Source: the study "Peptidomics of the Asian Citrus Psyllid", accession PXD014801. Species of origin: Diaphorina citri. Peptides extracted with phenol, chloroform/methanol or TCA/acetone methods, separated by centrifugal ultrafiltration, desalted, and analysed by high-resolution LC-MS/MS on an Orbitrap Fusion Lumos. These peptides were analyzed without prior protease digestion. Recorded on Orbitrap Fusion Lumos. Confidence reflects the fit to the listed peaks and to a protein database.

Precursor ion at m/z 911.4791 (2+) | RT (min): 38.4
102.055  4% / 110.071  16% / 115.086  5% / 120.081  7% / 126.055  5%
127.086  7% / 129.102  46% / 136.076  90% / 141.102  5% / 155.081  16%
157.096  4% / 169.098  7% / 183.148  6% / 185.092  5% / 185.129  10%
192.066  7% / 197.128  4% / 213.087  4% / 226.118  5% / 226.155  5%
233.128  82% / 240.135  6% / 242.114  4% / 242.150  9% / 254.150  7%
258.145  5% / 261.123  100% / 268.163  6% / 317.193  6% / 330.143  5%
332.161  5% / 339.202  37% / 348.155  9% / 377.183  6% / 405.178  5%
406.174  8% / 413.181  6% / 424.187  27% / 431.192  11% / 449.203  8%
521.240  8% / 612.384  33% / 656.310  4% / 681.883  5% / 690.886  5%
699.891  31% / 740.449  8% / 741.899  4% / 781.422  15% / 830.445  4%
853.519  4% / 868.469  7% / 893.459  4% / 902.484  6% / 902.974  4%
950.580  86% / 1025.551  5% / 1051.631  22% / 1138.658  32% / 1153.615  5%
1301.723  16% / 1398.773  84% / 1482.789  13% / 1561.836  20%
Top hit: YPYPYSTPIQPVVRAA
Conf.: high, 99%
Modifications: none; Molecular formula: C87H128N20O23; Monoisotopic mass: 1820.9461 Da; Precursor error: -1.4 ppm; Explained intensity: 73%; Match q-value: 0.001; Protein's organism: Diaphorina citri; Precursor neutral mass: 1820.944 Da; Order taken from the database: Y1-P2, P11-V13, R14-A16
Marked peaks: 136.076 -> Y immonium, 197.128 -> internal-PV, 226.118 -> internal-QP, 233.128 -> a2, 242.150 -> internal-IQ, 261.123 -> b2, 317.193 -> y3, 330.143 -> internal-PYS-H2O, 339.202 -> internal-PIQ, 348.155 -> internal-PYS, 406.174 -> b3-H2O, 424.187 -> b3, 449.203 -> internal-PYST, 521.240 -> b4, 612.384 -> y6, 690.886 -> y13-H2O 2+, 699.891 -> y13 2+, 740.449 -> y7, 781.422 -> y14 2+, 853.519 -> y8, 902.974 -> p-NH3 2+, 950.580 -> y9, 1051.631 -> y10, 1138.658 -> y11, 1301.723 -> y12, 1398.773 -> y13, 1561.836 -> y14